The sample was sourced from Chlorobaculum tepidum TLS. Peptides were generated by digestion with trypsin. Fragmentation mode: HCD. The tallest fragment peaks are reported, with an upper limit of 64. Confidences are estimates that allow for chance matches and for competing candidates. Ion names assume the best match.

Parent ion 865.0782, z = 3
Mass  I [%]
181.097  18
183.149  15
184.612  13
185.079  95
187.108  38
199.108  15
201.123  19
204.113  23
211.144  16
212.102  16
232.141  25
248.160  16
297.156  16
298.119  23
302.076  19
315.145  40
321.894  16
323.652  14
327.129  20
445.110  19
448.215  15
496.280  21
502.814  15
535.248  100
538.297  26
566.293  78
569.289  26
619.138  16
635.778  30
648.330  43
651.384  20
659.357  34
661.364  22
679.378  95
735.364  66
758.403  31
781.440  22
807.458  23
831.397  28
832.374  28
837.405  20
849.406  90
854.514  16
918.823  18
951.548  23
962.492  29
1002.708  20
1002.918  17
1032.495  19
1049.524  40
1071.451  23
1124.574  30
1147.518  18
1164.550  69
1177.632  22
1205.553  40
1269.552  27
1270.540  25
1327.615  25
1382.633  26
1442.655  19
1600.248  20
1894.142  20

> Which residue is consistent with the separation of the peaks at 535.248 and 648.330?
The peaks are 113.082 apart, matching leucine or isoleucine (L/I) with residue mass 113.084.

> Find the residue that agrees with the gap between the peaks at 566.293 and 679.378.
Subtraction gives 113.085, which matches the residue mass of leucine or isoleucine (L/I) (113.084).

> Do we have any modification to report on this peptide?
None.

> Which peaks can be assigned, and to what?
232.14,y2
181.10,y3++
448.22,y4
535.25,y5
648.33,y6
735.36,y7
849.41,y8
962.49,y9
1049.52,y10
1164.55,y11
1327.62,y12
566.29,b5
679.38,b6
831.40,y8-H2O
832.37,y8-NH3
1032.50,y10-NH3
1147.52,y11-NH3
661.36,b6-H2O
201.12,a2
538.30,a5
651.38,a6
183.15,internal IP-CO
211.14,internal IP
327.13,internal PDN

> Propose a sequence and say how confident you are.
LDSLHIPDNFNYDSLNSLSSEGR
P(correct): 0.99
Competing matches: n/a

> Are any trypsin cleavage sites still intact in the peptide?
No, none.